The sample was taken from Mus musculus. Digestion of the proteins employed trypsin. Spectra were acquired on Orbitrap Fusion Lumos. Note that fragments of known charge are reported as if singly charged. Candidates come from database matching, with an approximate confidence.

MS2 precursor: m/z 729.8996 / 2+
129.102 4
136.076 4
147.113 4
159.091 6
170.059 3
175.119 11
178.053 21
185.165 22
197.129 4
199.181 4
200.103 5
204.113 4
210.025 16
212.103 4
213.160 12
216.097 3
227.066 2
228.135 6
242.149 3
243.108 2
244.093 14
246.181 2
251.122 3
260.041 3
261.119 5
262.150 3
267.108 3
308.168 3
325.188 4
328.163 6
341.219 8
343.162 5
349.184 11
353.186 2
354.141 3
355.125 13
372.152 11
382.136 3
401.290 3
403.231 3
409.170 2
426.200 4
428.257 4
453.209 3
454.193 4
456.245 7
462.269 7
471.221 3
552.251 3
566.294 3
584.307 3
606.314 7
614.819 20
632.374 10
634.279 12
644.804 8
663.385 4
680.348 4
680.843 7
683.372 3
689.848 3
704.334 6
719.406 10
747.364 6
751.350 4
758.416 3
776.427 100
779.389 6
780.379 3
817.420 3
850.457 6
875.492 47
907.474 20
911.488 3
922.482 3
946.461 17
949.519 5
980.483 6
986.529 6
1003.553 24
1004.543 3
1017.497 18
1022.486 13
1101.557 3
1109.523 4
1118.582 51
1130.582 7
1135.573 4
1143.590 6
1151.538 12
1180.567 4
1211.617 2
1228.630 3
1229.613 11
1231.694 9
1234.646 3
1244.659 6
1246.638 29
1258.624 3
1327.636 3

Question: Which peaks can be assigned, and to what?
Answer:
175.12: y1 +R
262.15: y2 +S
349.18: y3 +S
462.27: y4 +L
632.37: y6 +GL
719.41: y7 +S
776.43: y8 +G
875.49: y9 +V
1003.55: y10 +Q
1118.58: y11 +D
1246.64: y12 +Q
213.16: b2 +LV
341.22: b3 +Q
456.25: b4 +D
584.31: b5 +Q
683.37: b6 +V
758.42: y8-H2O
986.53: y10-NH3
1101.56: y11-NH3
1228.63: y12-H2O
1229.61: y12-NH3
614.82: y12-H2O²⁺
566.29: b5-H2O
185.17: a2
216.10: internal QD-CO
228.14: internal VQ
244.09: internal QD
343.16: internal VQD
372.15: internal QDQ
471.22: internal VQDQ

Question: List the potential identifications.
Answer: LVQDQVGSGLLSSR
Match confidence: 99%
Not ruled out: none close

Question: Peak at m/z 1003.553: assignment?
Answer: m/z 1003.553 is identified as y10, representing the last 10 residues (QVGSGLLSSR), charge 1+.

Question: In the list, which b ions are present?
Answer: b2, b3, b4, b5 and b6.

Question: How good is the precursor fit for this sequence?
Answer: Theoretical m/z 729.8992; mass error +0.6 ppm.

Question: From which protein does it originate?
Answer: Lysine-specific demethylase 5B (Kdm5b, Q80Y84), residues 1277 to 1290.